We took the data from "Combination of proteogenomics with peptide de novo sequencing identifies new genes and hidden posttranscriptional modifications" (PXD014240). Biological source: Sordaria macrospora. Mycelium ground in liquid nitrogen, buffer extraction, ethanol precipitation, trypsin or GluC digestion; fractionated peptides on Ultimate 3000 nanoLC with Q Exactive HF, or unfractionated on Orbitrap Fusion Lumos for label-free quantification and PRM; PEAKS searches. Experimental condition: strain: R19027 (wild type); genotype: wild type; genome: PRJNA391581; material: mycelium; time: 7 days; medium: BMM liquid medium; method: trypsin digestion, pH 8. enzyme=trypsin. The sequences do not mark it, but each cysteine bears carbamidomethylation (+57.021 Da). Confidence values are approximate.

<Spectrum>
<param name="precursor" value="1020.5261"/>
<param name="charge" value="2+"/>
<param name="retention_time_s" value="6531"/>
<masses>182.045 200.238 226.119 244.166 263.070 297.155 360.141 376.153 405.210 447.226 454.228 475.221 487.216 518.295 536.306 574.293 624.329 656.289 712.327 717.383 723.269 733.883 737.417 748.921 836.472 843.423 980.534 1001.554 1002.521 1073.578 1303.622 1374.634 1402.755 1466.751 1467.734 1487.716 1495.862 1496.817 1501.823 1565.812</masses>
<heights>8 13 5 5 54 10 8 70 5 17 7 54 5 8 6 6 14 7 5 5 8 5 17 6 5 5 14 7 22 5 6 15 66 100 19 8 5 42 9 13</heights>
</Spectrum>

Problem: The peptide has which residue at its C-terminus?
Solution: Lysine (K)

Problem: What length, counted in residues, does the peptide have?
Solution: Length: 19 residues.

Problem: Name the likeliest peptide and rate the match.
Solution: DM(ox)IVVPEM(ox)IGSVIGIYSGK [firm, 99%]

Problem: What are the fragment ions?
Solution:
mz,ion
454.228,y4+
624.329,y6+
737.417,y7+
836.472,y8+
980.534,y10+
1466.751,y14+
733.883,y14++
1565.812,y15+
263.070,b2+
376.153,b3+
475.221,b4+
574.293,b5+
1303.622,b12+
1402.755,y14-CH4SO+
1501.823,y15-CH4SO+
447.226,a4+
487.216,internal PEM(ox)I

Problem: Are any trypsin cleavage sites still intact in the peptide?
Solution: Missed cleavages: none.

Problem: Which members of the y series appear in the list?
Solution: y4, y6, y7, y8, y10, y14 and y15.

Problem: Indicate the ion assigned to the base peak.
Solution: m/z 1466.751 is labelled y14+, which refers to the last 14 residues (PEMIGSVIGIYSGK), charge 1+.